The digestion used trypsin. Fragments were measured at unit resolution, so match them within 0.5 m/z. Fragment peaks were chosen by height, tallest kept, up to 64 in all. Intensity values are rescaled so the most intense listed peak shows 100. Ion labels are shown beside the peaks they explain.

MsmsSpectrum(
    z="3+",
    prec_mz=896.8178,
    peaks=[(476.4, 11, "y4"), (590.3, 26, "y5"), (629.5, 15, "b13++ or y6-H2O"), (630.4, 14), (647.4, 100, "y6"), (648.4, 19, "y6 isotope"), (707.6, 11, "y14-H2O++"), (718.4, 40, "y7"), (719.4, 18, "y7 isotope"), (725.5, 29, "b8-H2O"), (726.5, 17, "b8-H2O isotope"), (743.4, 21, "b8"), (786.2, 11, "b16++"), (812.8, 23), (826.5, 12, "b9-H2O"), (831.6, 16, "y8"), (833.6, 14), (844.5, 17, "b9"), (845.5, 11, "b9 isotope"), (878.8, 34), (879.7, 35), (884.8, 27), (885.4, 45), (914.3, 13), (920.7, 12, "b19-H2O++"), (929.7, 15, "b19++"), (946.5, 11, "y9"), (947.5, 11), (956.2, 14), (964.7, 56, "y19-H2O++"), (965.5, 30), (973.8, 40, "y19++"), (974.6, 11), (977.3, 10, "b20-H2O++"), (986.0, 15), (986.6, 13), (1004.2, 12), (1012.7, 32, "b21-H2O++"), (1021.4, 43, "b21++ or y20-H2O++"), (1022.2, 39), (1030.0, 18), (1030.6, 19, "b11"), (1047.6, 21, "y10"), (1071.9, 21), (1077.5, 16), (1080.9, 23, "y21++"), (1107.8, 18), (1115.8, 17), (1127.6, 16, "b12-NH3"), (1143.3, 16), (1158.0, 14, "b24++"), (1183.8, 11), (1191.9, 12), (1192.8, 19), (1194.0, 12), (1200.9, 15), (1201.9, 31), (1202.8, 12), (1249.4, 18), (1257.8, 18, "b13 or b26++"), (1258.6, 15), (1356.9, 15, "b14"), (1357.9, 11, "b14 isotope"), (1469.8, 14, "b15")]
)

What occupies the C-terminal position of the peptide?
Arginine (R)

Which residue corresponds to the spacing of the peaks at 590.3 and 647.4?
Observed 57.1, residue mass 57.0, matched to glycine (G).

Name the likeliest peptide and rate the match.
TALTAATLTADNIVITATDIAGNTSIR
P(correct): 99%

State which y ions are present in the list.
y4, y5, y6, y7, y8, y9, y10, y19 and y21.

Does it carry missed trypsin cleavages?
None present.